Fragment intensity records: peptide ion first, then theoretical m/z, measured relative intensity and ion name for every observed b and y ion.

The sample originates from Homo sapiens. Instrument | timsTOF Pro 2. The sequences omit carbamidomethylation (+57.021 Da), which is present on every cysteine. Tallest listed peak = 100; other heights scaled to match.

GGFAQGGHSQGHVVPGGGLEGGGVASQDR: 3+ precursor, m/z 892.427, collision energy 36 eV
333.156;59 = b4
505.237;17 = y4
561.247;100 = b12²⁺
576.274;97 = y5
610.781;86 = b13²⁺
660.316;84 = b14²⁺
675.342;40 = y6
678.829;76 = y15²⁺
708.842;93 = b15²⁺
728.363;43 = y16²⁺
943.948;19 = b21²⁺
975.449;40 = y10
1086.022;83 = b25²⁺

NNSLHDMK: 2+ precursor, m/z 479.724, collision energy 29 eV
278.153;7 = y2
316.125;16 = b3
393.180;21 = y3
530.239;66 = y4
566.268;8 = b5
643.323;67 = y5
681.295;40 = b6
730.355;100 = y6
812.336;17 = b7
844.398;7 = y7

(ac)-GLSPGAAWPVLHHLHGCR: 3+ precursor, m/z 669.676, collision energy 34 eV
529.230;17 = y4
613.322;62 = y10²⁺
642.314;15 = y5
683.357;69 = b13²⁺
706.362;37 = y11²⁺
741.880;100 = y12²⁺
777.399;79 = y13²⁺
916.954;15 = b17²⁺

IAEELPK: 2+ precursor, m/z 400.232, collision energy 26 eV
244.166;36 = y2
314.171;17 = b3
357.250;20 = y3
443.214;16 = b4
486.292;16 = y4
556.298;12 = b5
615.335;34 = y5
686.372;100 = y6

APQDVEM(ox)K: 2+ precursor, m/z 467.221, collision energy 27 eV
294.148;52 = y2
297.156;47 = b3
412.183;15 = b4
423.191;74 = y3
511.251;54 = b5
522.259;64 = y4
637.286;100 = y5
640.294;28 = b6
765.345;80 = y6
862.398;12 = y7

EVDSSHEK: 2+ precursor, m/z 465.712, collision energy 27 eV
276.155;75 = y2
413.214;95 = y3
500.246;65 = y4
587.278;37 = y5
655.268;17 = b6
702.305;100 = y6
784.311;73 = b7

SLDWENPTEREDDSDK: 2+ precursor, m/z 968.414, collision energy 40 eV
349.172;44 = y3
464.199;100 = y4
502.230;20 = b4
579.226;93 = y5
631.272;25 = b5
745.315;17 = b6
993.412;61 = y8

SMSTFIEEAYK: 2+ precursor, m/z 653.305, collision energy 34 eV
310.176;33 = y2
510.256;45 = y4
554.228;32 = b5
639.298;100 = y5
752.383;36 = y6
1087.531;36 = y9

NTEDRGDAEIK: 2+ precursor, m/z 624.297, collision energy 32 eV
260.197;100 = y2
345.140;28 = b3
460.167;41 = b4
460.277;77 = y4
616.269;34 = b5
632.325;27 = y6
788.317;49 = b7
788.426;13 = y7
859.354;51 = b8
903.453;23 = y8
988.397;72 = b9
1101.481;12 = b10

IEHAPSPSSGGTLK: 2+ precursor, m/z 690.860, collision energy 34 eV
361.245;61 = y3
380.193;100 = b3
451.230;80 = b4
548.283;12 = b5
562.320;29 = y6
635.315;53 = b6
649.352;41 = y7
746.404;58 = y8
819.400;21 = b8
833.436;42 = y9
930.489;82 = y10
1001.526;49 = y11

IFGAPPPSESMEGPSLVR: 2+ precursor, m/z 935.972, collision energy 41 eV
261.160;15 = b2
318.181;65 = b3
387.271;37 = y3
389.218;100 = b4
486.271;53 = b5
571.356;28 = y5
583.324;31 = b6
628.378;15 = y6
680.377;13 = b7
757.420;35 = y7
888.461;51 = y8
975.493;15 = y9
1104.535;13 = y10
1243.566;28 = b12
1385.673;44 = y13
1482.726;36 = y14

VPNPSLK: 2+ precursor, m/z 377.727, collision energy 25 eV
260.197;53 = y2
347.229;82 = y3
444.282;100 = y4
558.325;61 = y5
655.377;68 = y6

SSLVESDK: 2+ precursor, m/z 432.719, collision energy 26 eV
262.140;58 = y2
349.172;84 = y3
478.214;12 = y4
577.283;100 = y5
690.367;53 = y6
777.399;27 = y7